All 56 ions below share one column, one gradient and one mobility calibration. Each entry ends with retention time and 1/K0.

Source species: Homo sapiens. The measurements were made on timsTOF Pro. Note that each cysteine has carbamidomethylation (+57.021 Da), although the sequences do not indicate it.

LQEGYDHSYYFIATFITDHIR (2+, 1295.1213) RT 93.1 min; 1/K0 = 1.344
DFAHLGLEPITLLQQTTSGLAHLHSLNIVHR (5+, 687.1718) RT 101.5 min; 1/K0 = 0.940
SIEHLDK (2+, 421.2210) RT 11.6 min; 1/K0 = 0.783
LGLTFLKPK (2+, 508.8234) RT 51.2 min; 1/K0 = 0.909
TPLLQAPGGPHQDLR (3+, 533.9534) RT 42.1 min; 1/K0 = 0.852
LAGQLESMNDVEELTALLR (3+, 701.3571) RT 100.4 min; 1/K0 = 0.961
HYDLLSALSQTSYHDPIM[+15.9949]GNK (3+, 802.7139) RT 68.3 min; 1/K0 = 1.036
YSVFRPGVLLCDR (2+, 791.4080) RT 59.7 min; 1/K0 = 1.063
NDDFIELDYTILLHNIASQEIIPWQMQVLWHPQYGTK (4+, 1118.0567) RT 111.4 min; 1/K0 = 1.083
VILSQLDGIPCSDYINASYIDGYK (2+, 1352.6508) RT 88.7 min; 1/K0 = 1.358
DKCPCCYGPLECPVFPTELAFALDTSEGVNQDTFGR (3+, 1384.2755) RT 103.7 min; 1/K0 = 1.202
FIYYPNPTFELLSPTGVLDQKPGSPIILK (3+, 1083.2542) RT 101.8 min; 1/K0 = 1.087
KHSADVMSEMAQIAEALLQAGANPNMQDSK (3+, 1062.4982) RT 105.3 min; 1/K0 = 1.090
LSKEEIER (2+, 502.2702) RT 17.3 min; 1/K0 = 0.837
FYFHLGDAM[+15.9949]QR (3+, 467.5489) RT 50.1 min; 1/K0 = 0.762
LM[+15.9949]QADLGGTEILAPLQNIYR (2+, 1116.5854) RT 90.1 min; 1/K0 = 1.249
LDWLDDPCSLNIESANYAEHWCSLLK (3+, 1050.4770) RT 99.3 min; 1/K0 = 1.077
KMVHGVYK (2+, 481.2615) RT 0.7 min; 1/K0 = 0.844
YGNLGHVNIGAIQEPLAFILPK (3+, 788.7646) RT 95.5 min; 1/K0 = 0.910
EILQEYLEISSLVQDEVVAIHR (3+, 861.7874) RT 105.7 min; 1/K0 = 1.067
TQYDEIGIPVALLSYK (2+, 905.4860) RT 90.6 min; 1/K0 = 1.133
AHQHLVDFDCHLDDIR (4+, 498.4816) RT 46.3 min; 1/K0 = 0.845
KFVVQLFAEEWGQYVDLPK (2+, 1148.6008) RT 100.0 min; 1/K0 = 1.302
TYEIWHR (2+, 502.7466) RT 34.1 min; 1/K0 = 0.842
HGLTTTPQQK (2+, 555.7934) RT 8.2 min; 1/K0 = 0.866
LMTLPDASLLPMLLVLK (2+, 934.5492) RT 111.7 min; 1/K0 = 1.167
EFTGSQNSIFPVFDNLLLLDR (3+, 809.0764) RT 108.6 min; 1/K0 = 0.939
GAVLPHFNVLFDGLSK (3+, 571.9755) RT 82.2 min; 1/K0 = 0.820
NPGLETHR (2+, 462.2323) RT 7.7 min; 1/K0 = 0.798
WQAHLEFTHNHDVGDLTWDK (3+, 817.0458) RT 57.3 min; 1/K0 = 0.978
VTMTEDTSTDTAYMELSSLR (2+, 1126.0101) RT 72.7 min; 1/K0 = 1.259
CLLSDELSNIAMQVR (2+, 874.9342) RT 86.8 min; 1/K0 = 1.112
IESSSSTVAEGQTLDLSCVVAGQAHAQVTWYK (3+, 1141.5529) RT 76.0 min; 1/K0 = 1.146
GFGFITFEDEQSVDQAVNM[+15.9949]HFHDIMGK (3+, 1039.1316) RT 92.3 min; 1/K0 = 1.119
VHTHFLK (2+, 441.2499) RT 9.0 min; 1/K0 = 0.820
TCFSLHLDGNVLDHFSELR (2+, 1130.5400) RT 79.9 min; 1/K0 = 1.299
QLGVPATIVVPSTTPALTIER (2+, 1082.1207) RT 84.1 min; 1/K0 = 1.256
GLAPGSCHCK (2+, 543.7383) RT 4.1 min; 1/K0 = 0.883
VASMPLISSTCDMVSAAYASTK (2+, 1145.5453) RT 84.6 min; 1/K0 = 1.289
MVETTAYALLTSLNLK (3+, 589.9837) RT 94.5 min; 1/K0 = 0.902
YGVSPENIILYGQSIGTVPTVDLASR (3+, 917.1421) RT 97.5 min; 1/K0 = 1.022
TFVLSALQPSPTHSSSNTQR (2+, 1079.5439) RT 57.9 min; 1/K0 = 1.234
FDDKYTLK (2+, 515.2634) RT 30.3 min; 1/K0 = 0.860
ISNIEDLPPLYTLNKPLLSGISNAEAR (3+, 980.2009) RT 90.1 min; 1/K0 = 1.115
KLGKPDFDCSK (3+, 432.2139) RT 20.9 min; 1/K0 = 0.783
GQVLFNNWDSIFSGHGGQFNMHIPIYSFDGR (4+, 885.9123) RT 100.6 min; 1/K0 = 1.030
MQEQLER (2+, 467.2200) RT 19.9 min; 1/K0 = 0.826
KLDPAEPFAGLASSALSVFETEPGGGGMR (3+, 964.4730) RT 102.7 min; 1/K0 = 1.047
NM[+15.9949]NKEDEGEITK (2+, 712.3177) RT 10.5 min; 1/K0 = 0.958
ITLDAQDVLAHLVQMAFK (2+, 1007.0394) RT 109.3 min; 1/K0 = 1.308
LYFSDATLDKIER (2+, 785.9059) RT 59.2 min; 1/K0 = 1.102
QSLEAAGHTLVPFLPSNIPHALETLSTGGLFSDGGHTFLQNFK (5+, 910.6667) RT 104.8 min; 1/K0 = 1.216
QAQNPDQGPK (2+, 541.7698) RT 0.3 min; 1/K0 = 0.846
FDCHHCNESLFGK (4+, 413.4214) RT 31.4 min; 1/K0 = 0.764
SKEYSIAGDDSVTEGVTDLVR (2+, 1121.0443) RT 64.5 min; 1/K0 = 1.253
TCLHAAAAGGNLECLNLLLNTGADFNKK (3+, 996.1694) RT 76.0 min; 1/K0 = 1.226